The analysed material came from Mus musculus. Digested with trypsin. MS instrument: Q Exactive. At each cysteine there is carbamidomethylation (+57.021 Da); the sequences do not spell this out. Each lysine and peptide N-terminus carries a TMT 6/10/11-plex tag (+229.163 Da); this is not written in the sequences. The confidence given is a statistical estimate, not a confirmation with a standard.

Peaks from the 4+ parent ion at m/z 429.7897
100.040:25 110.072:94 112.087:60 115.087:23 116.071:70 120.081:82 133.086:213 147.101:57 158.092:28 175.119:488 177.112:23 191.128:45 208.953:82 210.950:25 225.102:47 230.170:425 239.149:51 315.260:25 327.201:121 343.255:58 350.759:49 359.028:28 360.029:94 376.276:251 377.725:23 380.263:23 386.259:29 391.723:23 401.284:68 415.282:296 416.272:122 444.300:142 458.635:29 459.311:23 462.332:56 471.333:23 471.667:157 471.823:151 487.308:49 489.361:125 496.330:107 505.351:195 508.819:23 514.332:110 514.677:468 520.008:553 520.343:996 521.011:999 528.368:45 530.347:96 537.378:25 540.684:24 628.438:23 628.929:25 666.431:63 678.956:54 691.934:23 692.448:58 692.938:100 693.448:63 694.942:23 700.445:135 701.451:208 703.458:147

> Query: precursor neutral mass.
That works out to 1715.130 Da: (m/z − 1.00728) × 4.

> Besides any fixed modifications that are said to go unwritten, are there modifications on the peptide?
No modification to report.

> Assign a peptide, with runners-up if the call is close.
LKEILKER
Confidence: very high

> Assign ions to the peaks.
112.087 (imm. R-17) | 158.092 (y1-17) | 175.119 (y1) | 230.170 (intact tag) | 315.260 (a1) | 343.255 (b1) | 350.759 (b2^2) | 415.282 (b3^2) | 444.300 (y5^2) | 458.635 (y7^3) | 471.667 (b6^3) | 471.823 (b4^2) | 508.819 (y6^2) | 514.677 (b7^3) | 528.368 (b5^2)

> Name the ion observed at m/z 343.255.
At m/z 343.255: b1, corresponding to the first residue (L), charge 1+.